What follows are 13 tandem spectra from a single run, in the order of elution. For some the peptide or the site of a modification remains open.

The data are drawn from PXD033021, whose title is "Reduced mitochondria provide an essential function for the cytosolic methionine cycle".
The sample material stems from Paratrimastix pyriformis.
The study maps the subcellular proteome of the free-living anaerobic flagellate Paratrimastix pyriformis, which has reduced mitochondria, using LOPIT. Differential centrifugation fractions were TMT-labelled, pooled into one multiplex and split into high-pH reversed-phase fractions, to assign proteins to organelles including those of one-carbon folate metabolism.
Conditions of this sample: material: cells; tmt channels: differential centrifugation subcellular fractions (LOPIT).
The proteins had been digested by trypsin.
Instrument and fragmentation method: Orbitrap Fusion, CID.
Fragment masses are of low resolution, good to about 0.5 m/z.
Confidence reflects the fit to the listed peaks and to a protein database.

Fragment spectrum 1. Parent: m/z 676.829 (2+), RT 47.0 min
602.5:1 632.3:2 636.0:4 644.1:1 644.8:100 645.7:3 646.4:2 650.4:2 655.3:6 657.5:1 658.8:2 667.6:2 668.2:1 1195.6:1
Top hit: [+229.1629]-EC[+57.0215]LPSQM[+15.9949]SR (0.60)
Measured neutral mass: 1351.643 Da
Ions assigned:
mz,ion
632.3,b3+

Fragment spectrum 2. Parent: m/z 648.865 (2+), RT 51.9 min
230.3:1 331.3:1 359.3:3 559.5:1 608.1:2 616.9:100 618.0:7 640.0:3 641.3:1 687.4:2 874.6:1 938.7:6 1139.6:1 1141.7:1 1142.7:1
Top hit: [+229.1629]-ESLQSM[+15.9949]K[+229.1629] (0.90)
Matched intensity: 12%
Cleavages seen: 3 of 6
Species: Paratrimastix pyriformis
Measured neutral mass: 1295.715 Da
Ions assigned:
mz,ion
331.3,a1+
359.3,b1+
559.5,b3+
640.0,p-H2O++
687.4,b4+
938.7,y6+

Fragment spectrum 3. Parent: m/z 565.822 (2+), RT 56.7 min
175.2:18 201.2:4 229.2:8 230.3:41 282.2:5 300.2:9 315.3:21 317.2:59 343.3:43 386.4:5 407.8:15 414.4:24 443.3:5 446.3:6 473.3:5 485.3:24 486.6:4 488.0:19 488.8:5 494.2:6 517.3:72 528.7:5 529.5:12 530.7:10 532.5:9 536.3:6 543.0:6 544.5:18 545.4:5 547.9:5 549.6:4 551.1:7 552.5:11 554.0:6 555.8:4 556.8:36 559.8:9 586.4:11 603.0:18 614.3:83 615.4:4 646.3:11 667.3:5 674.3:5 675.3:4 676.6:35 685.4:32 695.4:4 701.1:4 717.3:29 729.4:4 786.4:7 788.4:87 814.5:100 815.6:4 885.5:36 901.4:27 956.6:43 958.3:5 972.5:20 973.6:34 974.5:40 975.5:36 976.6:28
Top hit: [+229.1629]-LAAEAEAAR (0.99)
Matched intensity: 60%
Cleavages seen: 8 of 8
Species: Paratrimastix pyriformis
Measured neutral mass: 1129.629 Da
Ions assigned:
mz,ion
175.2,y1+
229.2,y2-NH3+
300.2,y3-NH3+
315.3,a1+
317.2,y3+
343.3,b1+
386.4,a2+
414.4,b2+
446.3,y4+
485.3,b3+
517.3,y5+
556.8,p-H2O++
586.4,a4+
614.3,b4+
615.4,b4+ isotope
646.3,y6+
685.4,b5+
717.3,y7+
788.4,y8+
814.5,b6+
815.6,b6+ isotope
885.5,b7+
956.6,b8+

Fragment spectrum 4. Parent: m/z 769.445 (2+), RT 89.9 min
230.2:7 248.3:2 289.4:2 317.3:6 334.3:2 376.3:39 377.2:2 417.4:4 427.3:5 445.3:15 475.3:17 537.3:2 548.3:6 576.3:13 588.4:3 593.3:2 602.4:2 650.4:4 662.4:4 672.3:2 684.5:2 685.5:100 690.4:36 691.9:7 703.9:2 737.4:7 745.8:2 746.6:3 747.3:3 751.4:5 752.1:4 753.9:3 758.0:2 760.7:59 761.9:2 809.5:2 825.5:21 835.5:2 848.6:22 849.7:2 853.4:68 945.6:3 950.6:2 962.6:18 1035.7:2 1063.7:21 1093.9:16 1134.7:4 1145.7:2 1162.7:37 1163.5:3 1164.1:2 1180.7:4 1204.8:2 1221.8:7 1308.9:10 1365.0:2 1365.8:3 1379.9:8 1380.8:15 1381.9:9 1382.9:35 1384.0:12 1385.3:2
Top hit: [+229.1629]-SQMNYPLVK[+229.1629] (0.99)
Matched intensity: 74%
Cleavages seen: 8 of 8
Species: Paratrimastix pyriformis
Measured neutral mass: 1536.875 Da
Ions assigned:
mz,ion
289.4,a1+
317.3,b1+
376.3,y1+
377.2,y1+ isotope
417.4,a2+
427.3,b2-H2O+
445.3,b2+
475.3,y2+
548.3,a3+
576.3,b3+
588.4,y3+
662.4,a4+
685.5,y4+
690.4,b4+
760.7,p-H2O++
825.5,a5+
848.6,y5+
849.7,y5+ isotope
853.4,b5+
945.6,y6-NH3+
950.6,b6+
962.6,y6+
1035.7,a7+
1063.7,b7+
1134.7,a8+
1145.7,b8-NH3+
1162.7,b8+
1163.5,b8+ isotope
1221.8,y8+

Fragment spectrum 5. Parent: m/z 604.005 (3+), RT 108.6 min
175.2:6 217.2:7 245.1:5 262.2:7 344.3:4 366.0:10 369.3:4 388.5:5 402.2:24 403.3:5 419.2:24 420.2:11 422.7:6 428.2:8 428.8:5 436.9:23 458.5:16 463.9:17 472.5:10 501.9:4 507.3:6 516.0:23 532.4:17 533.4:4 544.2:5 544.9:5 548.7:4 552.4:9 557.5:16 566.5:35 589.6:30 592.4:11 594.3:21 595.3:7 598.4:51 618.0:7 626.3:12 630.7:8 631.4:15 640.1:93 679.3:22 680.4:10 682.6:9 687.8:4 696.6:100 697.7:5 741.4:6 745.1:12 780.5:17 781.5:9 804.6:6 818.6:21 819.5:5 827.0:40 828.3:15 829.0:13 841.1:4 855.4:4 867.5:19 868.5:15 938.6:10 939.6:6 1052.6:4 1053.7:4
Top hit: [+229.1629]-RPQFNASTFLPFR (0.99)
Matched intensity: 64%
Cleavages seen: 9 of 12
Species: Paratrimastix pyriformis
Measured neutral mass: 1808.993 Da
Ions assigned:
mz,ion
175.2,y1+
402.2,y3-NH3+
403.3,y3-NH3+ isotope
419.2,y3+
436.9,b5++
472.5,b6++
516.0,b7++
532.4,y4+
533.4,y4+ isotope
557.5,b8-H2O++
566.5,b8++
594.3,b3-NH3+
595.3,b3-NH3+ isotope
598.4,p-H2O+++
640.1,b9++
679.3,y5+
680.4,y5+ isotope
696.6,b10++
741.4,b4-NH3+
745.1,b11++
780.5,y6+
781.5,y6+ isotope
818.6,b12++
855.4,b5-NH3+
867.5,y7+
938.6,y8+
939.6,y8+ isotope
1052.6,y9+

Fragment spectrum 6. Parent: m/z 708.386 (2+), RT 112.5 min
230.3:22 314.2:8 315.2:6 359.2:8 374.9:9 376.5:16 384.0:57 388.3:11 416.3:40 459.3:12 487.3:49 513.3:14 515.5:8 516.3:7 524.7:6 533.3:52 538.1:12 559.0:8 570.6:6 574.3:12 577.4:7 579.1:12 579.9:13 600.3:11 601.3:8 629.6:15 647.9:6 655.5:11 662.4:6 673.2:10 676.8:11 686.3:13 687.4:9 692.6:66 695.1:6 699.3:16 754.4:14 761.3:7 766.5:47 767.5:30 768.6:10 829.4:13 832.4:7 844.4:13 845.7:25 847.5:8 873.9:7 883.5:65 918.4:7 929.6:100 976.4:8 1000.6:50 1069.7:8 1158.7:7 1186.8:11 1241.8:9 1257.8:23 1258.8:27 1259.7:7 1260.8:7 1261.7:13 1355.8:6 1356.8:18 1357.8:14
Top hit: [+229.1629]-WAPAVEWATR (0.99)
Matched intensity: 40%
Cleavages seen: 8 of 9
Measured neutral mass: 1414.757 Da
Ions assigned:
mz,ion
388.3,a1+
416.3,b1+
459.3,a2+
487.3,b2+
533.3,y4+
655.5,b4+
662.4,y5+
699.3,p-H2O++
754.4,b5+
761.3,y6+
832.4,y7+
883.5,b6+
929.6,y8+
1000.6,y9+
1069.7,b7+
1241.8,b9+

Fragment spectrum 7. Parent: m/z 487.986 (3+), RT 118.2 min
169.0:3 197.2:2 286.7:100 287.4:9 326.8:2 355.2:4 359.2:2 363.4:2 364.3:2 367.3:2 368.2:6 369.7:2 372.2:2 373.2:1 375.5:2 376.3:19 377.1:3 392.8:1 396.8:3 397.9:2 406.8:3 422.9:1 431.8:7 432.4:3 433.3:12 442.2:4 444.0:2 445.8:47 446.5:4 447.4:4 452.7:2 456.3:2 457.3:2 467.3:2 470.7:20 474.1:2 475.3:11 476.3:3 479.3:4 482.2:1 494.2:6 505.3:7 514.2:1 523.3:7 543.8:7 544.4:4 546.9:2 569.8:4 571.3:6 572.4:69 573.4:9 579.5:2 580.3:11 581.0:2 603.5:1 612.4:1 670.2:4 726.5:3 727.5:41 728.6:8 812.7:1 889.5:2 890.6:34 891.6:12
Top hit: [+229.1629]-ILLTGYPVK[+229.1629] (0.99)
Matched intensity: 69%
Cleavages seen: 7 of 8
Species: Paratrimastix pyriformis
Measured neutral mass: 1460.936 Da
Ions assigned:
mz,ion
286.7,y3++
355.2,b5-H2O++
364.3,b5++
368.2,y4++
376.3,y1+
377.1,y1+ isotope
396.8,y5++
445.8,b6++
447.4,y6++
456.3,b2+
475.3,y2+
476.3,y2+ isotope
572.4,y3+
573.4,y3+ isotope
727.5,b5+
728.6,b5+ isotope
890.6,b6+
891.6,b6+ isotope

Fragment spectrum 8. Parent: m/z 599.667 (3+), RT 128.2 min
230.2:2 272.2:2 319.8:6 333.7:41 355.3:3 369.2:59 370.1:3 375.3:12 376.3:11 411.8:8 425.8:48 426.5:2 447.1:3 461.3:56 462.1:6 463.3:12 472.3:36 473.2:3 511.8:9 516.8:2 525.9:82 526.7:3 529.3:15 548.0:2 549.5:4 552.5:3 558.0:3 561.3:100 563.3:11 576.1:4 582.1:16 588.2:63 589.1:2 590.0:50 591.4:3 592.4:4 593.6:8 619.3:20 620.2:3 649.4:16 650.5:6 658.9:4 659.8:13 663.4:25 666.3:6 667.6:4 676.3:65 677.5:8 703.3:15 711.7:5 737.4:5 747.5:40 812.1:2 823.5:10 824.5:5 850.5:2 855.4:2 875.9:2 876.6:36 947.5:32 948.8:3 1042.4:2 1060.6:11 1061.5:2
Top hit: [+229.1629]-DLAHALAEAGFPSLR (0.99)
Matched intensity: 75%
Cleavages seen: 11 of 14
Species: Paratrimastix pyriformis
Measured neutral mass: 1795.979 Da
Ions assigned:
mz,ion
333.7,b4++
369.2,b5++
375.3,y3+
425.8,b6++
461.3,b7++
472.3,y4+
473.2,y4+ isotope
525.9,b8++
529.3,b3+
561.3,b9++
590.0,b10++
619.3,y5+
620.2,y5+ isotope
649.4,b4-NH3+
650.5,b4-NH3+ isotope
663.4,b11++
666.3,b4+
676.3,y6+
677.5,y6+ isotope
737.4,b5+
747.5,y7+
812.1,b14++
850.5,b6+
876.6,y8+
947.5,y9+
1060.6,y10+
1061.5,y10+ isotope

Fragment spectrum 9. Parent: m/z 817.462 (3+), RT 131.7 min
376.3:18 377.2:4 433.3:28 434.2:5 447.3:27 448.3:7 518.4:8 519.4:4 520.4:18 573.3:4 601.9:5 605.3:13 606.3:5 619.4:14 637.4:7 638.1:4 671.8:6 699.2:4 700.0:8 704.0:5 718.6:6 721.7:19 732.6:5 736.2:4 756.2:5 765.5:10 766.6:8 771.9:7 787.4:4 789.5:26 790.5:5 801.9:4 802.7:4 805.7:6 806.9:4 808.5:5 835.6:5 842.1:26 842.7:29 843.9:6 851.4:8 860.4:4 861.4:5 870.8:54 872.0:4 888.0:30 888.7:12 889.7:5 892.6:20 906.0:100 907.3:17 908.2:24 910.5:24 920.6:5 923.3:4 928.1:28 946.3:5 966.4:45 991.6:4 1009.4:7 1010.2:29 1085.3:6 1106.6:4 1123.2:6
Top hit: [+229.1629]-AQTTALMGAAGASVATSLVSGK[+229.1629] (0.90)
Matched intensity: 23%
Cleavages seen: 9 of 21
Species: Paratrimastix pyriformis
Measured neutral mass: 2449.364 Da
Ions assigned:
mz,ion
376.3,y1+
377.2,y1+ isotope
433.3,y2+
434.2,y2+ isotope
520.4,y3+
619.4,y4+
637.4,b12++
721.7,b14-H2O++
732.6,y5+
910.5,y18++
920.6,y7+
966.4,b19++
991.6,y8+

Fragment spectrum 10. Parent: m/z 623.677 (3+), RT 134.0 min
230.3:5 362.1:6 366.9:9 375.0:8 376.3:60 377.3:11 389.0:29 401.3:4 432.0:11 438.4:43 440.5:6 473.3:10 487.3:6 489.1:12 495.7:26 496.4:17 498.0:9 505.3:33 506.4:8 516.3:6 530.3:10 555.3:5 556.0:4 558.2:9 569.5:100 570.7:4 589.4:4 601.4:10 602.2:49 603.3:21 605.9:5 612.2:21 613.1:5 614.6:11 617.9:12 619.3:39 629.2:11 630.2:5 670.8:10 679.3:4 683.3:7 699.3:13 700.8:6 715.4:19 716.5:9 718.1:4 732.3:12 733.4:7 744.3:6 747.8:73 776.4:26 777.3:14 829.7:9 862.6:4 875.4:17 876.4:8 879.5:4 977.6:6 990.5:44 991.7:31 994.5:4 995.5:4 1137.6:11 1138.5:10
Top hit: [+229.1629]-EAQAFVDFLNEK[+229.1629] (0.99)
Matched intensity: 68%
Cleavages seen: 9 of 11
Species: Paratrimastix pyriformis
Measured neutral mass: 1868.009 Da
Ions assigned:
mz,ion
366.9,y4++
376.3,y1+
377.3,y1+ isotope
438.4,b6++
495.7,b7++
498.0,y6++
505.3,y2+
506.4,y2+ isotope
530.3,a3+
558.2,b3+
569.5,b8++
601.4,y3-H2O+ or a4+
617.9,p-H2O+++
619.3,y3+
629.2,b4+
630.2,b4+ isotope
715.4,y4-NH3+
716.5,y4-NH3+ isotope
732.3,y4+
733.4,y4+ isotope
747.8,b11++
776.4,b5+
777.3,b5+ isotope
875.4,b6+
876.4,b6+ isotope
879.5,y5+
977.6,y6-NH3+
990.5,b7+
991.7,b7+ isotope
994.5,y6+
1137.6,b8+
1138.5,b8+ isotope

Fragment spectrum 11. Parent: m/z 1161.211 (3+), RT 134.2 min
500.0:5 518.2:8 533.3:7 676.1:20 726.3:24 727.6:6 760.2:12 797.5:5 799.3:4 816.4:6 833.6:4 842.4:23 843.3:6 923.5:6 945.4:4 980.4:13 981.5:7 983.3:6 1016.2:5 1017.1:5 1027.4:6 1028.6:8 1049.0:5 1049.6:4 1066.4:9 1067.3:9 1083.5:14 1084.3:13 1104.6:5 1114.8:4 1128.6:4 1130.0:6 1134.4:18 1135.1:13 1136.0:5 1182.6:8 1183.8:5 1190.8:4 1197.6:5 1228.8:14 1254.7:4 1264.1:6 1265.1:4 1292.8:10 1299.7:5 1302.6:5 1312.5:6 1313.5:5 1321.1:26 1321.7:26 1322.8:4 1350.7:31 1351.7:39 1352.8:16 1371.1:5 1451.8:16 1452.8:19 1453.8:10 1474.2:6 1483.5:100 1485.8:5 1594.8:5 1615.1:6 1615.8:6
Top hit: [+42.0106]-MESQPQVGGATSTPYQLAAATPATTGYGAVDDQR (0.90)
Matched intensity: 40%
Cleavages seen: 14 of 33
Species: Paratrimastix pyriformis
Measured neutral mass: 3480.611 Da
Ions assigned:
mz,ion
518.2,b4+
533.3,y4+
676.1,y13++
726.3,b6-NH3+ or y14++
760.2,y7+
797.5,y16++
842.4,b7+
843.3,b7+ isotope
923.5,y8+
980.4,y9+
981.5,y9+ isotope
1016.2,b20++
1027.4,b10+
1066.4,b21++
1083.5,y21++
1128.6,b11+
1134.4,y22++
1182.6,y11+
1183.8,y11+ isotope
1197.6,b12-H2O+
1321.1,y27++
1350.7,y13+
1451.8,y14+

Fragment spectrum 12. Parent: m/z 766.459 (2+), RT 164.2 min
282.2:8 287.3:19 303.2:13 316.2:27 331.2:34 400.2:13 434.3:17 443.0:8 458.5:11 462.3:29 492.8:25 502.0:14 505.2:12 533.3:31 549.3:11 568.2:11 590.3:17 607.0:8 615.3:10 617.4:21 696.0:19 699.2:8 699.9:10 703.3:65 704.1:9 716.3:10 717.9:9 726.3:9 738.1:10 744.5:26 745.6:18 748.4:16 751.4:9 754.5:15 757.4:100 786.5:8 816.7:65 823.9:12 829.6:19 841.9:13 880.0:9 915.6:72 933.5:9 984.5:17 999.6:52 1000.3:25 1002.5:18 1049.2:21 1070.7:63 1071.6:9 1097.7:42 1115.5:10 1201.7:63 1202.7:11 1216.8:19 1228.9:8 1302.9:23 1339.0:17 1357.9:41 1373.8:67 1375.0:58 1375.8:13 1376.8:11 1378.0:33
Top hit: [+229.1629]-TMAGLLVSLLER (0.99)
Matched intensity: 56%
Cleavages seen: 10 of 11
Species: Paratrimastix pyriformis
Measured neutral mass: 1530.903 Da
Ions assigned:
mz,ion
303.2,a1+
331.2,b1+
400.2,y3-NH3+
434.3,a2+
462.3,b2+
505.2,a3+
533.3,b3+
590.3,b4+
617.4,y5+
703.3,b5+
716.3,y6+
757.4,p-H2O++
816.7,b6+
829.6,y7+
915.6,b7+
984.5,b8-H2O+
999.6,y9+
1002.5,b8+
1070.7,y10+
1071.6,y10+ isotope
1097.7,b9-H2O+
1201.7,y11+
1202.7,y11+ isotope
1228.9,b10+
1357.9,b11+

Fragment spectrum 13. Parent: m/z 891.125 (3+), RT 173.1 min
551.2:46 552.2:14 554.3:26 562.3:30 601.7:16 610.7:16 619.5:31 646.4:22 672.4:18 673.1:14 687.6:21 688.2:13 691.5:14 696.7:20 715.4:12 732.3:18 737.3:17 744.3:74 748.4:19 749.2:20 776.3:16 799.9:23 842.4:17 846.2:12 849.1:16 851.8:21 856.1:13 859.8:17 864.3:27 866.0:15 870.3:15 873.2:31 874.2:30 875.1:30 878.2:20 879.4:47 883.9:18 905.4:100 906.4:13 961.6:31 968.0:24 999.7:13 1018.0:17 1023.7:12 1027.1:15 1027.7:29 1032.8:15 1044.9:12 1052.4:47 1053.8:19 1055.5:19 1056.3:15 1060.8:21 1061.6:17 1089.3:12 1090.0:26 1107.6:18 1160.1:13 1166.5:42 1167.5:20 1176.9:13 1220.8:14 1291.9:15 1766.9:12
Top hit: [+229.1629]-LAAC[+57.0215]FIDSLATLNM[+15.9949]PAWGYGVR (0.90)
Matched intensity: 33%
Cleavages seen: 7 of 21
Species: Paratrimastix pyriformis
Measured neutral mass: 2670.353 Da
Ions assigned:
mz,ion
551.2,y5+
552.2,y5+ isotope
737.3,y6+
744.3,b12-H2O++
883.9,y16++ or b14++
905.4,y8+
906.4,y8+ isotope
968.0,b16++
1052.4,y9+
1090.0,b18++
1107.6,b8+
1166.5,y10+
1167.5,y10+ isotope
1766.9,y16+ or b14+